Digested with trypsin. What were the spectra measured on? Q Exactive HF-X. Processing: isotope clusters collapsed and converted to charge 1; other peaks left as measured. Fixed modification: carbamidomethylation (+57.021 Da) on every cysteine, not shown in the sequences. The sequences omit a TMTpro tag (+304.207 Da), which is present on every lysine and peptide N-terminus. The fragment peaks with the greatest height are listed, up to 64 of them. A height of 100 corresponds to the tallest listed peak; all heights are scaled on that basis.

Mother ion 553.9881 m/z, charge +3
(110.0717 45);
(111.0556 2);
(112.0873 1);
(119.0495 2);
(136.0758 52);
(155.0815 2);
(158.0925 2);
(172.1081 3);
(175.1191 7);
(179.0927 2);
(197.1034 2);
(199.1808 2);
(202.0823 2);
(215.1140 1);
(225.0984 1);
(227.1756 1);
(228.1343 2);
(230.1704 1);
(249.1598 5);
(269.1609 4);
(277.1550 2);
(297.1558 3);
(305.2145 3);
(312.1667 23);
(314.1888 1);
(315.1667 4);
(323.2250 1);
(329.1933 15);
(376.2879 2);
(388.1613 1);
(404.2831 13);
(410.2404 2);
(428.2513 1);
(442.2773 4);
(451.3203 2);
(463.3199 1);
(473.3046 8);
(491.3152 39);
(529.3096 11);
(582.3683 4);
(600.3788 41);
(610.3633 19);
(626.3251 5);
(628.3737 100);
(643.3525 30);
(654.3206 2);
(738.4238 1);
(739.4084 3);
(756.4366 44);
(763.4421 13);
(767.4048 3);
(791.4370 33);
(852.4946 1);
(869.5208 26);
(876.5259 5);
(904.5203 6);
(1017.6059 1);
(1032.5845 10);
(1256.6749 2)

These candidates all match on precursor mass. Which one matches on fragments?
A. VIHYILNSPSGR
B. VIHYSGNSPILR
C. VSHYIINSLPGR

Answer: C
Matched b and y ions: 3 for A, 5 for B and 15 for C.

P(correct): 99%
Peak annotations:
H immonium: 110.0717
R-17 immonium: 112.0873
Y immonium: 136.0758
int(PG): 155.0815
y1-17: 158.0925
y1: 175.1191
int(SH-28): 197.1034
int(II-28): 199.1808
int(NS): 202.0823
y2-17: 215.1140
int(SH): 225.0984
int(II): 227.1756
int(IN): 228.1343
int(YI-28): 249.1598
int(YI): 277.1550
int(INS-18): 297.1558
cleaved tag: 305.2145
y3-17: 312.1667
int(INS): 315.1667
y3: 329.1933
a1: 376.2879
int(SHY): 388.1613
b1: 404.2831
int(IINS): 428.2513
y4: 442.2773
a2: 463.3199
b2-18: 473.3046
b2: 491.3152
y5: 529.3096
a3: 600.3788
b3-18: 610.3633
y6-17: 626.3251
b3: 628.3737
y6: 643.3525
y7-18: 738.4238
y7-17: 739.4084
y7: 756.4366
a4: 763.4421
b4: 791.4370
y8-17: 852.4946
y8: 869.5208
a5: 876.5259
b5: 904.5203
b6: 1017.6059
y9: 1032.5845
y11: 1256.6749